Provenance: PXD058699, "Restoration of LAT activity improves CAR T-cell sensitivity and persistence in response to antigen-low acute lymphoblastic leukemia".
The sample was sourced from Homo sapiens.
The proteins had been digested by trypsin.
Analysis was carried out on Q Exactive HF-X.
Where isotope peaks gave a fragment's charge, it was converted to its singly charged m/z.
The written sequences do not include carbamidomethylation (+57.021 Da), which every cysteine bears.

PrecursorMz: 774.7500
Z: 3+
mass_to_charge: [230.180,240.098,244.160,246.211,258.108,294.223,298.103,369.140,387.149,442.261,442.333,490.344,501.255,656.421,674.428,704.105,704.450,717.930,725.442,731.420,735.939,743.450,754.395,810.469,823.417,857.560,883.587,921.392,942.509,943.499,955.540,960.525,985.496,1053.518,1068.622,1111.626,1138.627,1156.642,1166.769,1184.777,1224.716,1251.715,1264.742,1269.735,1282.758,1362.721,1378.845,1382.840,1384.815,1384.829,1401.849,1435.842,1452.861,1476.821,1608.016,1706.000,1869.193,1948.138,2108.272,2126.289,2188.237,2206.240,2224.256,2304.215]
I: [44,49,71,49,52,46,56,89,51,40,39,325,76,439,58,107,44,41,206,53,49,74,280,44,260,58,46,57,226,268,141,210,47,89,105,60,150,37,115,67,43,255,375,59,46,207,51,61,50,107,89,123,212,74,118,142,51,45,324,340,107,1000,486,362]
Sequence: QEEK[Label:2H(4)]PK[Label:2H(4)]PDPVLK[Label:2H(4)]S[Phospho]PS[Phospho]PVLR[Label:13C(6)] (secure, 99%)
PTMs: a SILAC label on K4, a SILAC label on K6, a SILAC label on K12, phosphorylation on S13, phosphorylation on S15 and a heavy SILAC label on R19; Elemental formula: C90[13C]6H152[2H]12N26O35P2; Bond coverage: 9 of 18; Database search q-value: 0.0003; Neutral mass: 2321.228 Da
Annotated peaks: int. K[Label:2H(4)]P (230.180) | b2-H2O (240.098) | int. LK[Label:2H(4)] (246.211) | b2 (258.108) | y2 (294.223) | b3-H2O (369.140) | b3 (387.149) | int. PK[Label:2H(4)]PD (442.261) | int. PVLK[Label:2H(4)] (442.333) | y4 (490.344) | b4-H2O (501.255) | y6-H3PO4 (656.421) | b6-NH3 (731.420) | b13-H3PO4++ (735.939) | y6 (754.395) | y7-H3PO4 (823.417) | y7 (921.392) | b8-H2O (942.509) | b8-NH3 (943.499) | y8-H3PO4 (955.540) | b8 (960.525) | y8 (1053.518) | y9-H3PO4 (1068.622) | b10-H2O (1138.627) | b10 (1156.642) | b11-H2O (1251.715) | y11-H3PO4 (1264.742) | b11 (1269.735) | y11 (1362.721) | b12-NH3 (1384.829) | b12 (1401.849) | y13-H3PO4 (1476.821) | y15-H3PO4 (1706.000)